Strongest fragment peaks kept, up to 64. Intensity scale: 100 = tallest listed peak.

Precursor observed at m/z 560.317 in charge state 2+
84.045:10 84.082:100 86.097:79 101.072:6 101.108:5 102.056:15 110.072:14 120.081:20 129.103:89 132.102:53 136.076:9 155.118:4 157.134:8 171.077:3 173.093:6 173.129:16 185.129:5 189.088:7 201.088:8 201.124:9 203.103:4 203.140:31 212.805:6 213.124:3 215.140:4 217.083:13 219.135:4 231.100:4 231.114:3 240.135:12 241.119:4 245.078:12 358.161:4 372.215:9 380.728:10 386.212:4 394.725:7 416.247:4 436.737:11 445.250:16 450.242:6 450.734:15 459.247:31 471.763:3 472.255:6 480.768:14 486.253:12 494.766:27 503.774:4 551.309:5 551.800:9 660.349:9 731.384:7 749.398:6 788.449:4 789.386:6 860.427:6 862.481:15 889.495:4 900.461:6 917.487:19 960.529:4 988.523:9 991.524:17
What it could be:
* KELRNFEAL: 0.99
Modifications: none | Calculated mass: 1118.6084 Da | Backbone bonds with an ion: 6 of 8 | Taxon: Homo sapiens | Observed mass: 1118.619 Da | Residues whose order the peaks leave open: R4-F6
What each peak is:
- immonium E-H2O, 84.045
- immonium K-NH3, 84.082
- immonium L/I, 86.097
- a_1+, 101.108
- immonium E, 102.056
- immonium F, 120.081
- y_1+, 132.102
- EA-CO internal, 173.093
- y_2-H2O+, 185.129
- EA internal, 201.088
- y_2+, 203.140
- b_2-H2O+, 240.135
- b_2-NH3+, 241.119
- b_6-NH3++, 386.212
- b_6++, 394.725
- b_7-H2O++, 450.242
- b_7-NH3++, 450.734
- b_7++, 459.247
- b_8-NH3++, 486.253
- b_8++, 494.766
- parent-H2O++, 551.309
- parent-NH3++, 551.800
- y_6-H2O+, 731.384
- y_6+, 749.398
- b_6+, 788.449
- y_7+, 862.481
- a_7+, 889.495
- b_7-NH3+, 900.461
- b_7+, 917.487
- a_8+, 960.529
- b_8+, 988.523
- y_8+, 991.524

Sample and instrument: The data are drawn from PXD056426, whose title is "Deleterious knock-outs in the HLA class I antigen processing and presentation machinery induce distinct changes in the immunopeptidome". Sampled organism(s): Homo sapiens. The sample: strain: HAP1; material: cultured cells; extract: HLA class I immunopeptides (W6/32 immunoprecipitation). These peptides were analyzed without prior protease digestion. Tandem mass spectra were obtained on Q Exactive HF by means of HCD fragmentation.